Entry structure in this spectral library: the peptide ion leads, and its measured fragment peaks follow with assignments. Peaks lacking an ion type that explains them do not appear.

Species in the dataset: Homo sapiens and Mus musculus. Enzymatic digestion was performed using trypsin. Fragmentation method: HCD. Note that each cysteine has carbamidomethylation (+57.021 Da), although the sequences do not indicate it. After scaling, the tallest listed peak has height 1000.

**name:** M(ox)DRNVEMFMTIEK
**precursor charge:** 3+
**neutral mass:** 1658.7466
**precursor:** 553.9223
mz|Int.|Ion
120.081|1000|immonium F
129.102|685|y1-H2O
130.086|385|y1-NH3
147.113|738|y1
215.139|380|TI internal
243.134|207|IE internal
258.144|283|y2-H2O
276.156|285|y2
389.237|150|y3
490.286|337|y4
533.213|283|b4
604.292|167|y5-NH3
621.328|421|y5
632.275|428|b5
697.326|187|b6-CH4SO
761.324|704|b6
768.398|500|y6
892.359|212|b7
899.433|357|y7
Reliability: 99%